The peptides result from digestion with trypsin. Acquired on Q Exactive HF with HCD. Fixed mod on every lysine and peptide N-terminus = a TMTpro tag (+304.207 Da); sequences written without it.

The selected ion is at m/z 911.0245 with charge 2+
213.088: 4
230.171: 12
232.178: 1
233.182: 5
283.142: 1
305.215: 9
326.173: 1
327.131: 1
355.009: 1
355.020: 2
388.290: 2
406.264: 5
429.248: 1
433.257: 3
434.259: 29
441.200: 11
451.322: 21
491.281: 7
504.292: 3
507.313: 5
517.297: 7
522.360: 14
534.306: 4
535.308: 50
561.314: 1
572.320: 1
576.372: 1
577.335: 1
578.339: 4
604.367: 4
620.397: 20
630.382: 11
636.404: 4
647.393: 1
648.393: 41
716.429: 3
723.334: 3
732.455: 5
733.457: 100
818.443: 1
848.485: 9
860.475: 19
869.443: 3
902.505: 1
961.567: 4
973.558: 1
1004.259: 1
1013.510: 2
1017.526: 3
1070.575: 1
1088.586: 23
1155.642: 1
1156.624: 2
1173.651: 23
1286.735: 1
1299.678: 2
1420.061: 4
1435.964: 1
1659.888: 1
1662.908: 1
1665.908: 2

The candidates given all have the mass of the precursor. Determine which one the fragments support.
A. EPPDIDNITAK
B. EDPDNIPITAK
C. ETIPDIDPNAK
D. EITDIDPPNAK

Option C, ETIPDIDPNAK. How many b and y ions does each candidate match? 4 for A, 4 for B, 15 for C and 9 for D.

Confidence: 99%
Matched peaks: 451.322 [y1 +K] | 522.360 [y2 +A] | 636.404 [y3 +N] | 733.457 [y4 +P] | 848.485 [y5 +D] | 961.567 [y6 +I] | 1173.651 [y8 +PD] | 1286.735 [y9 +I] | 434.259 [b1 +E] | 535.308 [b2 +T] | 648.393 [b3 +I] | 860.475 [b5 +PD] | 973.558 [b6 +I] | 1088.586 [b7 +D] | 1299.678 [b9 +PN] | 716.429 [y4-NH3] | 1155.642 [y8-H2O] | 1156.624 [y8-NH3] | 517.297 [b2-H2O] | 630.382 [b3-H2O] | 1070.575 [b7-H2O] | 406.264 [a1] | 507.313 [a2] | 620.397 [a3] | 902.505 [precursor-NH3^2] | 213.088 [int. PD] | 283.142 [int. PNA] | 326.173 [int. IPD] | 327.131 [int. DPN] | 441.200 [int. PDID] | 305.215 [intact tag]